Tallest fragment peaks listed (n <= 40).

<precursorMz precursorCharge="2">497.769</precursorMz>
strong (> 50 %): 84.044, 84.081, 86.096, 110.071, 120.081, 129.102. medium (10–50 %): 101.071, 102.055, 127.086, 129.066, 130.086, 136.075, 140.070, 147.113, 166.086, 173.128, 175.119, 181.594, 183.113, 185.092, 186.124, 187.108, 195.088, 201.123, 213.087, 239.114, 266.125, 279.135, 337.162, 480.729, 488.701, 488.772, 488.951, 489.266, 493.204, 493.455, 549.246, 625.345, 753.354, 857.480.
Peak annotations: 147.113 (y1 +K), 857.480 (y9), 195.088 (b2 +HG), 266.125 (b3 +A), 337.162 (b4 +A), 549.246 (b6 +PD), 129.102 (y1-H2O), 130.086 (y1-NH3), 488.772 (precursor-H2O++), 84.081 (imm(K-NH3)), 86.096 (imm(L/I)), 110.071 (imm(H))
Assignment: HGAAPDISVK
P(correct): 0.99
PTMs: none | Elemental formula: C43H71N13O14 | Calculated mass: 993.5243 Da | Intensity explained: 42% | Bond coverage: 6 of 9 | Protein's organism: Homo sapiens | Neutral mass: 993.523 Da | Peptide ends: one end was not made by the enzyme

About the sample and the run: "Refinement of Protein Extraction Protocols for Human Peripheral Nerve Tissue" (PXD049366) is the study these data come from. The sample is from Homo sapiens. The sample: material: sural nerve tissue, fresh frozen; extract: RIPA buffer then 8 M urea, Bullet Blender; dose: 10000 µg tissue. The proteins were cleaved with trypsin. Mass spectrometer: Orbitrap Eclipse. Fragmentation method: HCD.